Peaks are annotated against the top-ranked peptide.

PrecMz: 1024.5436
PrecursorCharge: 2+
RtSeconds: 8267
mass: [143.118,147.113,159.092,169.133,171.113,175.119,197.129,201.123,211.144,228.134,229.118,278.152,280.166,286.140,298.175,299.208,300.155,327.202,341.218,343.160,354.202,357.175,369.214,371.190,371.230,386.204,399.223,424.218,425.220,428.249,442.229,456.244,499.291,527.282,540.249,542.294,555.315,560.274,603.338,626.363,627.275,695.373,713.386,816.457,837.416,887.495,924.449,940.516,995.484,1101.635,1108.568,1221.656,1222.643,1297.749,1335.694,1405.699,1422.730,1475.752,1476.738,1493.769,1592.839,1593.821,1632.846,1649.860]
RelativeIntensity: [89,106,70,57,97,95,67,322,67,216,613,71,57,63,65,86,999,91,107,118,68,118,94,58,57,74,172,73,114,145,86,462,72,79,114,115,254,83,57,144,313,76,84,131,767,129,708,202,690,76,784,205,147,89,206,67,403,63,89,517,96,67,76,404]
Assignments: int. AV-CO (143.118), y1 (147.113), int. AV (171.113), a2 (201.123), int. PI (211.144), int. NI (228.134), b2 (229.118), y2 (278.152), int. SPI-H2O (280.166), int. SPI (298.175), b3 (300.155), int. AVGV (327.202), int. NII (341.218), int. IASP (369.214), a4 (371.230), int. ASNI (386.204), b4 (399.223), y3 (425.220), a5 (428.249), b5 (456.244), y4 (540.249), b6 (555.315), int. PISDF (560.274), y5 (627.275), b8-H2O (695.373), b8 (713.386), y7 (837.416), y8 (924.449), b10 (940.516), y9 (995.484), y10 (1108.568), y11 (1221.656), y12 (1335.694), y13-NH3 (1405.699), y13 (1422.730), y14-H2O (1475.752), y14-NH3 (1476.738), y14 (1493.769), y15 (1592.839), y16-NH3 (1632.846), y16 (1649.860)
Proposed peptide: DIAVGVASNIIASPISDFMK (99%)
Chemical formula: C91H150N22O29S; Calculated monoisotopic mass: 2047.0660 Da; Mass error: +3.3 ppm; Bonds covered: 17 of 19; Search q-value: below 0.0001; Neutral mass: 2047.073 Da; Stretches of unproven order: D1-I2, P14-I15

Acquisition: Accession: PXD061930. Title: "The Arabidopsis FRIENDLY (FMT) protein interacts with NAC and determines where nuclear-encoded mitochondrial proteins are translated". The sample comes from Arabidopsis thaliana. Sample conditions: material: seedlings; time: 8 days growth, 6 h biotin labelling; medium: liquid medium; extract: streptavidin-purified biotinylated proteins, on-bead trypsin digest. The peptides result from digestion with trypsin. Measured on Q Exactive Plus.